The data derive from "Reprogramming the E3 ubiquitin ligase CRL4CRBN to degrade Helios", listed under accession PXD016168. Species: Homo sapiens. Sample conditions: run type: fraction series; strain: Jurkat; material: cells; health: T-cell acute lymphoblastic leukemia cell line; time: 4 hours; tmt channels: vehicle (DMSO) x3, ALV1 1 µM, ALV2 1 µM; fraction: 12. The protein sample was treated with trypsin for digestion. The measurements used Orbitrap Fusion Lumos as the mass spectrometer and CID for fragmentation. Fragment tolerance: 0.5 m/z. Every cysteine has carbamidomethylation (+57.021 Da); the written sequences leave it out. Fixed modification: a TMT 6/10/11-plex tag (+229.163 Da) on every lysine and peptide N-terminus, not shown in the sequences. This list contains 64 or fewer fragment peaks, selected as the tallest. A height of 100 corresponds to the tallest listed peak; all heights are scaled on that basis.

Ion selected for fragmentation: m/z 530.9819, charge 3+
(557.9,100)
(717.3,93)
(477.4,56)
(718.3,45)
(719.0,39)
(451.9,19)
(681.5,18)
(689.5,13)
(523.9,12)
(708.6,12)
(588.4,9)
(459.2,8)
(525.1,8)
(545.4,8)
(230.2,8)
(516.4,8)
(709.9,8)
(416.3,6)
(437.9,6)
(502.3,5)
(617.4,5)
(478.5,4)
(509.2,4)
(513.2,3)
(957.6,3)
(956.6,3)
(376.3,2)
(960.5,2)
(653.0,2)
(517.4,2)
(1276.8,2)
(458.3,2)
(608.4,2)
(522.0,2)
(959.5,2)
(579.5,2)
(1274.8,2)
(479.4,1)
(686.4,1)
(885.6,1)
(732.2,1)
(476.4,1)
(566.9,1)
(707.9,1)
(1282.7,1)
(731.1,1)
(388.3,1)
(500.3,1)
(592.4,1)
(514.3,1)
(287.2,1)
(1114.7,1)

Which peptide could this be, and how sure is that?
1. GEEKPDTK - 99%

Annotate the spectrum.
  376.3 y1
  416.3 b2
  451.9 b4^2
  459.2 y2-H2O
  477.4 y2
  478.5 y2+i
  523.9 y5^2
  545.4 b3
  557.9 b6^2
  588.4 y6^2
  689.5 y4
  1114.7 b6